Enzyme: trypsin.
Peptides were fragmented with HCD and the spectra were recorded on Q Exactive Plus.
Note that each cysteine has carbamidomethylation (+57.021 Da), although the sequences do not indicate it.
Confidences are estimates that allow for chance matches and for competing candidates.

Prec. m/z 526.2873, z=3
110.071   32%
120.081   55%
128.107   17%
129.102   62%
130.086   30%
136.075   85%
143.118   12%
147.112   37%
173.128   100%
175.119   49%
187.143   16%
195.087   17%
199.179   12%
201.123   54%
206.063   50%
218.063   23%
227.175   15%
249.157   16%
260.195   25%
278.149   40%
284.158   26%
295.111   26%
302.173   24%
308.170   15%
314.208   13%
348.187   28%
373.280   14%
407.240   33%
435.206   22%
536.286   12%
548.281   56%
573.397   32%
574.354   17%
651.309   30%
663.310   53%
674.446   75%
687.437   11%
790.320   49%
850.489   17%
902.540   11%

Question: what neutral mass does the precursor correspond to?
The calculation (m/z − 1.00728) × 3 returns 1575.840 Da.

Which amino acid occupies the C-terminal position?
K, lysine.

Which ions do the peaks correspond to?
147.11 -> y1 +K, 260.20 -> y2 +L, 373.28 -> y3 +L, 187.14 -> y3++, 573.40 -> y5 +SI, 674.45 -> y6 +T, 790.32 -> b7, 129.10 -> y1-H2O, 130.09 -> y1-NH3, 284.16 -> int(ITS-H2O), 302.17 -> int(ITS), 314.21 -> int(SIL)

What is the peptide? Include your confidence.
NKEDSTDITSILLK
ID confidence: 0.99
Alternatives: nothing close

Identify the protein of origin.
E3 ubiquitin-protein ligase HACE1 (Hace1, Q3U0D9), residues 381 to 394.